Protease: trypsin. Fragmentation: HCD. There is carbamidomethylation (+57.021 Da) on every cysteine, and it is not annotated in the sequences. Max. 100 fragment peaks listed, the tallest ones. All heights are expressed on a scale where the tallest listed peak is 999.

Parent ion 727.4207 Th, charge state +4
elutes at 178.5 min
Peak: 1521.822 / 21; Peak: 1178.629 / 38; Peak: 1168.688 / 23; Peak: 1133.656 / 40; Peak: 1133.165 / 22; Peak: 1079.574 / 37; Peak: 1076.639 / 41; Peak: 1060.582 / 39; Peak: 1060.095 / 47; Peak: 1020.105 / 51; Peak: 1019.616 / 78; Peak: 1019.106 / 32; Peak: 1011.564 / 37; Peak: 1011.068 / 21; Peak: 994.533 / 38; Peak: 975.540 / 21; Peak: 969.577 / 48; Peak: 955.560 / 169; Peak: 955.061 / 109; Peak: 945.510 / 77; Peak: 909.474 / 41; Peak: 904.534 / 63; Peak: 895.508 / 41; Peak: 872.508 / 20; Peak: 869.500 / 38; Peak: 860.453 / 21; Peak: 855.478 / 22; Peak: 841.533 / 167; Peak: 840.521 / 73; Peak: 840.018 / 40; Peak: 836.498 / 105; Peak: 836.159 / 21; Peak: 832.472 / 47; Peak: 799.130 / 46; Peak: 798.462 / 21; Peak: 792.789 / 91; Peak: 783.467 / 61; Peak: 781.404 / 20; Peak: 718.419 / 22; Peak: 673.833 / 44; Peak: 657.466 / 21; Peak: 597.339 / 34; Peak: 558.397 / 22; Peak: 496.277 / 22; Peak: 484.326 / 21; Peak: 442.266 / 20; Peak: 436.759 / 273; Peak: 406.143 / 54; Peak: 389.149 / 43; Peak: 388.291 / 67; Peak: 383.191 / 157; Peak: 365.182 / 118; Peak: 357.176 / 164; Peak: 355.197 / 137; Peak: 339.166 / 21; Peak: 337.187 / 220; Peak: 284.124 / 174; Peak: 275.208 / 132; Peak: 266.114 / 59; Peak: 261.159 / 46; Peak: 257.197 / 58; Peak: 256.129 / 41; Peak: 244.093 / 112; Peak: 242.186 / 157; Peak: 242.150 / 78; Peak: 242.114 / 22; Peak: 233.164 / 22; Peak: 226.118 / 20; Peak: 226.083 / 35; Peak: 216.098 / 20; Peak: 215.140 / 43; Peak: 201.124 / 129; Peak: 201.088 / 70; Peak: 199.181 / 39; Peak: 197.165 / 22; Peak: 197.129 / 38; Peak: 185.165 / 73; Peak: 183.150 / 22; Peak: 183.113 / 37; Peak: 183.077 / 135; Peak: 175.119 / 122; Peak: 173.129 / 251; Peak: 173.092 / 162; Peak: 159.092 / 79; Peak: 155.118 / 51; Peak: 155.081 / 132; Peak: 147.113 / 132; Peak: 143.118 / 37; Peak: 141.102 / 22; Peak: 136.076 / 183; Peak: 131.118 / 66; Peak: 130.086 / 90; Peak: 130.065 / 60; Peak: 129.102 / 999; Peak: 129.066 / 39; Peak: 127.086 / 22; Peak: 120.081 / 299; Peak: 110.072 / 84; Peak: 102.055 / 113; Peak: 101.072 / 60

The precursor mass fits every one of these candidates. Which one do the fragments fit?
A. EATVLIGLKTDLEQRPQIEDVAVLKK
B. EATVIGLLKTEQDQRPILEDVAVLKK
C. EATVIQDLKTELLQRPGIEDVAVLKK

Choice C, EATVIQDLKTELLQRPGIEDVAVLKK. Matched b and y fragment ions: 8 for A, 9 for B and 16 for C.

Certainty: 0.99
Annotated peaks:
  129.102 y1-H2O+
  284.124 b3-H2O+
  955.560 y17++ 13C
  357.176 int. IQD
  173.092 a2+
  383.191 b4-H2O+
  183.077 b2-H2O+
  275.208 y2+
  147.113 y1+
  102.055 a1+
  955.061 y17++
  130.086 y1-NH3+
  1019.616 y18++ 13C
  840.521 y15++ 13C
  201.088 b2+
  388.291 y3+
  904.534 y16++
  783.467 y14++
  101.072 immonium Q
  257.197 y2-H2O+
  840.018 y15++
  1019.106 y18++
  1168.688 y11+
  1133.165 y20++
  718.419 y13-NH3++
  496.277 b5-H2O+
  558.397 y5+
  798.462 y21+++
  836.159 y22+++
  657.466 y6+
  442.266 y12+++